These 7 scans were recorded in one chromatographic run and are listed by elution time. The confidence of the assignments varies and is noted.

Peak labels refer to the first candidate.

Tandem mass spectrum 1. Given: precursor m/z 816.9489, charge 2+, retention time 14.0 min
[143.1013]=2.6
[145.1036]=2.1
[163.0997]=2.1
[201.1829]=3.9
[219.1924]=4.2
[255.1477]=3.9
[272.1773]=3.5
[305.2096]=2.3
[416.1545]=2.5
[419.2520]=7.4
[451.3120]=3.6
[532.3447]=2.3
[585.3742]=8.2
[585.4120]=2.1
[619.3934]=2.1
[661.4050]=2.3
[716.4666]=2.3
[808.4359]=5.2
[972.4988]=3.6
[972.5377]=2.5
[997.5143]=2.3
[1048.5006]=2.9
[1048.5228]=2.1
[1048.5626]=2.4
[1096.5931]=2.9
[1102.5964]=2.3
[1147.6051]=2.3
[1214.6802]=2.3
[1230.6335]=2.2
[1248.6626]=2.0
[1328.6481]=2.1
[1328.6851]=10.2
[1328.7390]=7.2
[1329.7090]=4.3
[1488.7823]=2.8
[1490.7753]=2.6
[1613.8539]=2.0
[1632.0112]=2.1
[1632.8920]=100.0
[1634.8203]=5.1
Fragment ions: y5 (585.3742); y9 (972.4988); b1 +(itraq8)-N (419.2520); b2 +L (532.3447); b7 (1048.5228); b8 +V (1147.6051); y2-NH3 (255.1477); b9-H2O (1230.6335); p-NH3++ (808.4359); p (1632.8920)
First choice: (itraq8)-NLEASNDVTIPR
Chance of being right: 0.90
Close rivals: none close

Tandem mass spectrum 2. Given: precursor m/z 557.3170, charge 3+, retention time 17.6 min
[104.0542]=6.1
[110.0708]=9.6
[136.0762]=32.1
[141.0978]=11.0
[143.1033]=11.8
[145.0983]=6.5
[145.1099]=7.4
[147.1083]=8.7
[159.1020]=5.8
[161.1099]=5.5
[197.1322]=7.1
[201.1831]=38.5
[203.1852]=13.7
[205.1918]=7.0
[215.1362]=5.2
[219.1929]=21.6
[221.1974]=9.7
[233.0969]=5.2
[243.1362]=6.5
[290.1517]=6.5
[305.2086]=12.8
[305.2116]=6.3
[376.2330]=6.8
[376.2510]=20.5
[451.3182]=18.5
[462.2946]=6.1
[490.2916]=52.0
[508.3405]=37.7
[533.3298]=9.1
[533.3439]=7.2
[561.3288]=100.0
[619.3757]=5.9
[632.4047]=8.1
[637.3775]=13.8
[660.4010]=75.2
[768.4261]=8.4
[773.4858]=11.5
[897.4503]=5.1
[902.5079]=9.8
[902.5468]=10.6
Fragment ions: y1 +K(itraq8) (451.3182); y2 +G (508.3405); y3 +E (637.3775); y4 +M (768.4261); y5 +E (897.4503); b1 +(itraq8)-A (376.2510); b2 +N (490.2916); b3 +A (561.3288); b4 +V (660.4010); b5 +I (773.4858); b6 +E (902.5079); y3-H2O (619.3757); a2 (462.2946); a3 (533.3298); a4 (632.4047); internal-IE (243.1362); Imm-M (104.0542); tag ion (305.2116)
First choice: (itraq8)-ANAVIEMEGK(itraq8)
Chance of being right: 0.99
Close rivals: none close

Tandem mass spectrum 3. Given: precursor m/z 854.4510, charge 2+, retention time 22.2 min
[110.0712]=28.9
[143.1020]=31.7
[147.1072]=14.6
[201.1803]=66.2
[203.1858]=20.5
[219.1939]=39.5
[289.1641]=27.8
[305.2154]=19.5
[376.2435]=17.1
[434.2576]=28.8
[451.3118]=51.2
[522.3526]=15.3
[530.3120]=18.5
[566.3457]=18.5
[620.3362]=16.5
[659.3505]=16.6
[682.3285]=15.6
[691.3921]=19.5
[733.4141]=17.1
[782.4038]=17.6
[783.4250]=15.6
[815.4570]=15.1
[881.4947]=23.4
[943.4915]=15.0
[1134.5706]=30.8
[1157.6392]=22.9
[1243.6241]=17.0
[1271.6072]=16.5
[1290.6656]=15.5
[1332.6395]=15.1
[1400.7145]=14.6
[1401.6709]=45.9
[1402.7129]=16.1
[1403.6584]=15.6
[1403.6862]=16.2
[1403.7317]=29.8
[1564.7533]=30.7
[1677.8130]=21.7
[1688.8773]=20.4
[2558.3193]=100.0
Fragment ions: y2 +NR (289.1641); y6 (659.3505); y13 (1332.6395); b1 +(itraq8)-A (376.2435); tag ion (305.2154)
First choice: (itraq8)-ATAESVADAIADNR
Chance of being right: 0.60
Close rivals: something unlisted, probability 0.40

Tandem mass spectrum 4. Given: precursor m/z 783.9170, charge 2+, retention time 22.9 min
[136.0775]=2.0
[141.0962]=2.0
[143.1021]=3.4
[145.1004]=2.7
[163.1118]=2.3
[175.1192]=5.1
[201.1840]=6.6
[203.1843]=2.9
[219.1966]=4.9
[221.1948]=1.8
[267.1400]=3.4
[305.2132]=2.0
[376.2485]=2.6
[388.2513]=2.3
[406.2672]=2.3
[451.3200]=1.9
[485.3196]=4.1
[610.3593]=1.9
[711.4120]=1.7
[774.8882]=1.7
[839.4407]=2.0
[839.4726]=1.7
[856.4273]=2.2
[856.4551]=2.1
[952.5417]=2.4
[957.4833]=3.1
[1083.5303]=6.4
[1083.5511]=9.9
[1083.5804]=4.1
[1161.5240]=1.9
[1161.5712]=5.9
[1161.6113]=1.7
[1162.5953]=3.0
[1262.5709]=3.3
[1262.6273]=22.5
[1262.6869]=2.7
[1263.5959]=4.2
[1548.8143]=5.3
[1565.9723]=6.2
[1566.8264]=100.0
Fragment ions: y1 +R (175.1192); y7 (856.4273); y8 +T (957.4833); y10 +GF (1161.5712); b1 +(itraq8)-T (406.2672); b3 +GF (610.3593); b4 +T (711.4120); b6 +GA (839.4407); b7 +L (952.5417); p (1566.8264); Imm-Y (136.0775); tag ion (305.2132)
First choice: (itraq8)-TGFTGALNYYR
Chance of being right: 0.45
Close rivals: (itraq8)-TGFTGAINYYR, probability 0.45

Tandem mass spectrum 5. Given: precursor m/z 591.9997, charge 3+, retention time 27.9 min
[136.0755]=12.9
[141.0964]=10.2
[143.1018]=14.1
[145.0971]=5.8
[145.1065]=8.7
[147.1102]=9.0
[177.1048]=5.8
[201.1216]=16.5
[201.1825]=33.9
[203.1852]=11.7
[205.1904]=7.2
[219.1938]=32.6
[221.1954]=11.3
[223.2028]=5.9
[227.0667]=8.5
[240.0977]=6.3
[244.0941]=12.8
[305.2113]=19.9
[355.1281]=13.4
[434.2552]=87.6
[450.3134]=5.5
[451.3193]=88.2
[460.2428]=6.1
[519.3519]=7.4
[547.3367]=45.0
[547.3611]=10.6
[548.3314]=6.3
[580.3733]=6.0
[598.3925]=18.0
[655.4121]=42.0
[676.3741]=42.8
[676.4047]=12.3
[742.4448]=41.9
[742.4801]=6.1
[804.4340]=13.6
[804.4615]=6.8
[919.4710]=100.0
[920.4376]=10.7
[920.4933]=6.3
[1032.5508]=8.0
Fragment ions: y1 +K(itraq8) (451.3193); y2 +F (598.3925); y3 +G (655.4121); y4 +S (742.4448); b1 +(itraq8)-E (434.2552); b2 +I (547.3367); b3 +E (676.3741); b4 +Q (804.4340); b5 +D (919.4710); b6 +L (1032.5508); y2-H2O (580.3733); a2 (519.3519); internal-LS (201.1216); internal-QD (244.0941); tag ion (305.2113)
First choice: (itraq8)-EIEQDLSGFK(itraq8)
Chance of being right: 0.99
Close rivals: none close

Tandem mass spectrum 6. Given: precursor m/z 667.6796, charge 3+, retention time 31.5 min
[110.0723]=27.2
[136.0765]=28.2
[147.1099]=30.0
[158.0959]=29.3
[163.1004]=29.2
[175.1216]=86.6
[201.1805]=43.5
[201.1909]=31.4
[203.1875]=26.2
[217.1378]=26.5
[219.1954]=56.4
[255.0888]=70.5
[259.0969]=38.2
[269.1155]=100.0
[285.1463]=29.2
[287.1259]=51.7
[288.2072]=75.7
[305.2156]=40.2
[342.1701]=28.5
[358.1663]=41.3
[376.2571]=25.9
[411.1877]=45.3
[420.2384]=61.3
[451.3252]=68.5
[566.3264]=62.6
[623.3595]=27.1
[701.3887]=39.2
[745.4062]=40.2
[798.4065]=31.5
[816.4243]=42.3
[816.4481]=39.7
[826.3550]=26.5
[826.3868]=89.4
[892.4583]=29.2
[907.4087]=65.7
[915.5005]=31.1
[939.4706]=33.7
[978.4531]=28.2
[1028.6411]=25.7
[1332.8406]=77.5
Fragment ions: y1 +R (175.1216); y7 (745.4062); y8 +F (892.4583); b2 +(itraq8)-FN (566.3264)
First choice: (itraq8)-FNPDSPFFASGNLQR
Chance of being right: 0.90
Close rivals: none close

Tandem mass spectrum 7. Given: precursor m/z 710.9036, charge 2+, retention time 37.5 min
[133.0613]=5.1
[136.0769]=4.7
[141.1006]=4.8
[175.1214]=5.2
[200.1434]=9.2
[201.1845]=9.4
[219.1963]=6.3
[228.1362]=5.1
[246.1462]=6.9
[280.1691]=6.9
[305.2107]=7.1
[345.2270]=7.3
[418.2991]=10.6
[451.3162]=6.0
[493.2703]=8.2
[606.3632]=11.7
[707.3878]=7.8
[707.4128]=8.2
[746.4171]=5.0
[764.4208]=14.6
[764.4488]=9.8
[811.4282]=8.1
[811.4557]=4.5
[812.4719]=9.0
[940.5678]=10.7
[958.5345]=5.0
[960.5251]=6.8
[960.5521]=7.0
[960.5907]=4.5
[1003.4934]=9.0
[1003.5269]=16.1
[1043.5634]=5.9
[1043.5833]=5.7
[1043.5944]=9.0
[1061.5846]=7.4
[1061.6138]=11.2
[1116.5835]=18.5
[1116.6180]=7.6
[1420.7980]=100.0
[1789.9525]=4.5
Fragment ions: y1 +R (175.1214); y3 +LG (345.2270); y9 (1003.4934); b1 +(itraq8)-I (418.2991); p (1420.7980); tag ion (305.2107)
First choice: (itraq8)-ISELEAELGR
Chance of being right: 0.90
Close rivals: none close

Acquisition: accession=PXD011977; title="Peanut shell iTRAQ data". The sample was sourced from Arachis hypogaea. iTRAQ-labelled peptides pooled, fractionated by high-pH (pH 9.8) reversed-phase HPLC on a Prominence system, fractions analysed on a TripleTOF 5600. Conditions of this sample: run type: fraction series; material: shell; extract: high-pH reversed-phase peptide fraction; itraq channels: mixed treatment conditions. For digestion, trypsin was used. Acquired on TripleTOF 5600.